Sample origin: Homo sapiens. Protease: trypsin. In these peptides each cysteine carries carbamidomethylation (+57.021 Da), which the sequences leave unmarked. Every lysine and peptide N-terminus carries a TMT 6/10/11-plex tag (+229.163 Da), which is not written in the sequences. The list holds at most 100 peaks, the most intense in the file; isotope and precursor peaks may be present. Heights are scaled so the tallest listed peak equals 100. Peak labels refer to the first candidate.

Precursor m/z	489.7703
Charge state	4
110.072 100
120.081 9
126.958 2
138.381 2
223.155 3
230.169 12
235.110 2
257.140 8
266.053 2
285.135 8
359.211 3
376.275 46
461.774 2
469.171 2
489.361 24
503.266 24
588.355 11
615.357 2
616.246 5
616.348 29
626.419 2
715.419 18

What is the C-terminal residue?
K, lysine.

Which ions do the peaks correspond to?
376.275	y1 +K
626.419	y3 +HI
359.211	b1 +E
503.266	b3 +SG
616.348	b4 +L
715.419	b5 +V
588.355	a4
257.140	int. HF-CO
285.135	int. HF
469.171	int. SEDH
110.072	Imm-H
120.081	Imm-F
230.169	cleaved tag

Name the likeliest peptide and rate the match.
- ESGLVHFSEDHIK - 99%

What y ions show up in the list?
y1 and y3.

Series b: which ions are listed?
b1, b3, b4 and b5.